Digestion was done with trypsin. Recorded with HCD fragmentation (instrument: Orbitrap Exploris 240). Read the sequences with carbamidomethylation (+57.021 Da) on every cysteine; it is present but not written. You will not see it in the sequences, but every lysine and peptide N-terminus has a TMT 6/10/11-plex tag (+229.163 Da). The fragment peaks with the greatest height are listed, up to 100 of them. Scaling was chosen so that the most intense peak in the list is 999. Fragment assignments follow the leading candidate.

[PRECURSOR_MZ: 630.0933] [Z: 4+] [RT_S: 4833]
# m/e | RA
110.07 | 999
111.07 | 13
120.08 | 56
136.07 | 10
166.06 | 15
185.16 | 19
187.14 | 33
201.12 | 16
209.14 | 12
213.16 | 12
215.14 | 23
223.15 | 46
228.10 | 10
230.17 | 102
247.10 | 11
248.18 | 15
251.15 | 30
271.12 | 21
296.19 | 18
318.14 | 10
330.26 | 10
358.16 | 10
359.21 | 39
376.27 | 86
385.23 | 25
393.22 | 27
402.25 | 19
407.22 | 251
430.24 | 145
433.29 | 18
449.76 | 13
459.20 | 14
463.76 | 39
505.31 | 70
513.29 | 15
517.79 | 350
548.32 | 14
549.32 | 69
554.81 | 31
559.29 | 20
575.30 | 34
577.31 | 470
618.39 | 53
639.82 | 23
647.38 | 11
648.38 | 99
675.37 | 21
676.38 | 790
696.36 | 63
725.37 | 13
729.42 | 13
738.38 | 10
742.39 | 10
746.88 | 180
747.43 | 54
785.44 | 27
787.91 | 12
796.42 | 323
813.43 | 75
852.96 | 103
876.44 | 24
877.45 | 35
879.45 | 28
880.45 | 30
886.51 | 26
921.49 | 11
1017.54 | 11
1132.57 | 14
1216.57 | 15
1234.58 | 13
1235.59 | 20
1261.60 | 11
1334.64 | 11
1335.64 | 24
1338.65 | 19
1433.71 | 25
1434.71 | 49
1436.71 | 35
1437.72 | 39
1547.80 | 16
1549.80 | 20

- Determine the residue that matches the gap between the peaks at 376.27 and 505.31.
  Subtraction gives 129.04, which matches the residue mass of glutamate (E) (129.04).

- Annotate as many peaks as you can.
  y1 376.27; y2 505.31; y3 618.39; y4 747.43; y6(2+) 517.79; y7(2+) 575.30; y8(2+) 639.82; y9(2+) 696.36; y10(2+) 746.88; y11(2+) 796.42; y12(2+) 852.96; y13(2+) 921.49; b1 359.21; b2 430.24; b3 577.31; b4 676.38; b5 813.43; b5(2+) 407.22; b6(2+) 463.76; b7(2+) 513.29; b11(2+) 742.39; y4-H2O 729.42; y5-NH3 886.51; y6-NH3 1017.54; y7-NH3 1132.57; y8-NH3 1261.60; y11-NH3(2+) 787.91; b8-H2O(2+) 554.81; b13-NH3(2+) 877.45; a2 402.25; a3 549.32; a4 648.38; a5 785.44; int. IV-CO 185.16; int. TL-CO 187.14; int. VT 201.12; int. IV 213.16; int. TL 215.14; int. HI-CO 223.15; int. HI 251.15; int. LED 358.16; int. TLED 459.20; imm H 110.07; imm F 120.08; tag ion 230.17

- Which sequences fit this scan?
  1. EAFVHIVTLEDMREIEK (secure, 99%)

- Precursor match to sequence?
  Theory gives m/z 630.1001; the error is then -10.9 ppm.

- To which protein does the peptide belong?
  RNA-binding protein 12 (Rbm12, Q8R4X3), residues 613 to 629; the same sequence is also encoded elsewhere (other genes: 2).

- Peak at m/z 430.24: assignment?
  At m/z 430.24 the ion is b2, which denotes the first 2 residues (EA), charge 1+.

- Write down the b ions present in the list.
  b1, b2, b3, b4, b5, b6, b7 and b11.